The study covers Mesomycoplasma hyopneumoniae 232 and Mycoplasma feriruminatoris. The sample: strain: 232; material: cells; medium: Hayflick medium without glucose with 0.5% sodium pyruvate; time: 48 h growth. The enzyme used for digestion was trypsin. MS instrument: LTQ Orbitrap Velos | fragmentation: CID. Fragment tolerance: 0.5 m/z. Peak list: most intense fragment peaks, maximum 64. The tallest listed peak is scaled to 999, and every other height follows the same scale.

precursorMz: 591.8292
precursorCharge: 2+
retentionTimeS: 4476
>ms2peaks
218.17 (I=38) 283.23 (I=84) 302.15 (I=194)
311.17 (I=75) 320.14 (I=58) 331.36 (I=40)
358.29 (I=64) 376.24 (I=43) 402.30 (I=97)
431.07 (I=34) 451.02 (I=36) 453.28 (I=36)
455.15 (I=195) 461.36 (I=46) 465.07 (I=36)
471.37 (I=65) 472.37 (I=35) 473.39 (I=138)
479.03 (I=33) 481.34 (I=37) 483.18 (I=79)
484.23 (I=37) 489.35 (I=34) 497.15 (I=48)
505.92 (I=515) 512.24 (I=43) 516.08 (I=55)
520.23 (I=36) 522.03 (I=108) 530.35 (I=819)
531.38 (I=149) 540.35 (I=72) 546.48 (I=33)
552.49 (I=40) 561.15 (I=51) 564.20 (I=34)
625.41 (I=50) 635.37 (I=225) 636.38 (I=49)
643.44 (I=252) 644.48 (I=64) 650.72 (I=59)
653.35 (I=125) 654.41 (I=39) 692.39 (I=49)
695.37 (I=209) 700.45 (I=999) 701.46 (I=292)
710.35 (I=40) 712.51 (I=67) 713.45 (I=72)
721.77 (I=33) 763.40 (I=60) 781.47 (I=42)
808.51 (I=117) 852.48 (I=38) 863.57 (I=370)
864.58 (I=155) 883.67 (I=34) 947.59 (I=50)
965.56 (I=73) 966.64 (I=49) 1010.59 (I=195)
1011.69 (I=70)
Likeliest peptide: ATFYGIGAAIAK
Assignment confidence: 0.99
Elemental formula: C56H87N13O15
Calculated monoisotopic mass: 1181.6445 Da
Mass error: -0.5 ppm
Share of listed intensity explained: 74%
Residues the ladder does not order: A1-T2, A11-K12
Marked peaks:
218.17 → y2
302.15 → b3-H2O
320.14 → b3
331.36 → y3
402.30 → y4
473.39 → y5
483.18 → b4
505.92 → y10(2+)
512.24 → a5
530.35 → y6
531.38 → y6+i
540.35 → b5
635.37 → b6-H2O
636.38 → b6-H2O+i
643.44 → y7
644.48 → y7+i
653.35 → b6
654.41 → b6+i
692.39 → b7-H2O
700.45 → y8
701.46 → y8+i
710.35 → b7
763.40 → b8-H2O
781.47 → b8
852.48 → b9
863.57 → y9
864.58 → y9+i
947.59 → b10-H2O
965.56 → b10
966.64 → b10+i
1010.59 → y10
1011.69 → y10+i